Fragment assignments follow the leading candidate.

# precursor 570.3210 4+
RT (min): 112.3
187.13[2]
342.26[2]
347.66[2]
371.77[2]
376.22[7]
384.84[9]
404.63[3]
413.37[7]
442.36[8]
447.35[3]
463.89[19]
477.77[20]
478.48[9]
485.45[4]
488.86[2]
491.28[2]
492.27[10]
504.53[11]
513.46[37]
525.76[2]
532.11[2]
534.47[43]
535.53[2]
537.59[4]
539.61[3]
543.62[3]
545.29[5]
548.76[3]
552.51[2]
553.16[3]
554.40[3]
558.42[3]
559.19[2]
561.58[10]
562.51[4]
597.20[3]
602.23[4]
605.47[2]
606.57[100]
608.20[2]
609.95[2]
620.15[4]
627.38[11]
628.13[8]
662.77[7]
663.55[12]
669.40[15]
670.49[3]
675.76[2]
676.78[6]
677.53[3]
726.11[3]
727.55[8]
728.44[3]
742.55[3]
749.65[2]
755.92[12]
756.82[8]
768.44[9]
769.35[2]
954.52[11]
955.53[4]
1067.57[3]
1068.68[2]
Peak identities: y4(2+) at 342.26 | y1 at 376.22 | b6(2+) at 384.84 | y2 at 447.35 | y7(2+) at 463.89 | b8(2+) at 477.77 | y12(3+) at 504.53 | a3 or y8(2+) at 513.46 | b9(2+) at 534.47 | y9(2+) at 606.57 | b10(2+) at 627.38 | b5 at 669.40 | b5 M+1 at 670.49 | y11(2+) at 727.55 | y12(2+) at 755.92 | b6 at 768.44 | b6 M+1 at 769.35 | b8 at 954.52 | b8 M+1 at 955.53 | b9 at 1067.57 | b9 M+1 at 1068.68
Rank 1: (tmt)-VPDGAVGEIWVN(deam)GAHVAK(tmt), probability 95%
Chemical formula: C98[13C]8H166N24[15N]2O29
Mass error: +1.1 ppm
Protein: 6-deoxyerythronolide-B synthase EryA1 (PAPYR_2110, A0ABQ8UUU9)
Position in protein: 413-430
Protein's organism: Paratrimastix pyriformis
Precursor neutral mass: 2277.255 Da

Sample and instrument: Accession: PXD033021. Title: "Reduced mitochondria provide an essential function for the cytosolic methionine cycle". The sample comes from Paratrimastix pyriformis. Sample conditions: material: cells; tmt channels: differential centrifugation subcellular fractions (LOPIT). Digestion: trypsin. Data were collected with CID fragmentation on Orbitrap Fusion. Fragment tolerance: 0.5 m/z.